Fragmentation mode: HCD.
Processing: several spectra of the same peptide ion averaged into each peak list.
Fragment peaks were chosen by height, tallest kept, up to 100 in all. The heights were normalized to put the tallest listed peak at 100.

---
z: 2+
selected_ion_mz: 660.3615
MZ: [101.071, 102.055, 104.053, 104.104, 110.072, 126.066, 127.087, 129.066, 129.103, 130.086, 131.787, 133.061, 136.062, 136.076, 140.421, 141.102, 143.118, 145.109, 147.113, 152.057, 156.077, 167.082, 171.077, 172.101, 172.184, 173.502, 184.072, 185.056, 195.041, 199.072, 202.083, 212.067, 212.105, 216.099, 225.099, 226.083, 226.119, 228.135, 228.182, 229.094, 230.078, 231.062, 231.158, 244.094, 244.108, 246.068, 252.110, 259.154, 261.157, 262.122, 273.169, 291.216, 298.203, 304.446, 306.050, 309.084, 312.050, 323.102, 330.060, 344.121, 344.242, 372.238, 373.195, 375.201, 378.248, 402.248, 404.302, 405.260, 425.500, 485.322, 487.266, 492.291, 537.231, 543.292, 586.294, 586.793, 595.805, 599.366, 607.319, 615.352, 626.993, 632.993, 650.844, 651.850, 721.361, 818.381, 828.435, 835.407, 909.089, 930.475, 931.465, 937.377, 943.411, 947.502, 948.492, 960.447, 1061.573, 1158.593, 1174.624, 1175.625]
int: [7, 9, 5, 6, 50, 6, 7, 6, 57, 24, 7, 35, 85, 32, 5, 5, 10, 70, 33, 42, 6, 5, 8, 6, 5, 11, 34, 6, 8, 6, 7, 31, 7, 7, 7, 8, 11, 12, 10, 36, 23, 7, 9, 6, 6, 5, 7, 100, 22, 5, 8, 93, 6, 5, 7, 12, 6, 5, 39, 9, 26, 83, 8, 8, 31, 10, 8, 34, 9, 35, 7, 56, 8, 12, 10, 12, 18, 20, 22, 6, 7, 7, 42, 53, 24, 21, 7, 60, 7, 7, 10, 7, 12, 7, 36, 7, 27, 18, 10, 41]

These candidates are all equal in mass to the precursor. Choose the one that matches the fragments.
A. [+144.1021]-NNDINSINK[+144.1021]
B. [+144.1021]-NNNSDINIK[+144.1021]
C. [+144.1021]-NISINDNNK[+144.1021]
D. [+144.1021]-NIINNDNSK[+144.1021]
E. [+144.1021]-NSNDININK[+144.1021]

D = [+144.1021]-NIINNDNSK[+144.1021].

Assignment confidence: high, 99%
Identified fragments:
  145.109 cleaved tag
  231.158 a_1
  259.154 b_1
  291.216 y_1
  344.121 int NND
  344.242 a_2
  372.238 b_2
  378.248 y_2
  485.322 b_3
  492.291 y_3
  599.366 b_4
  607.319 y_4
  651.850 precursor-NH3++
  721.361 y_5
  818.381 y_6-NH3
  828.435 b_6
  835.407 y_6
  930.475 y_7-H2O
  931.465 y_7-NH3
  948.492 y_7
  1061.573 y_8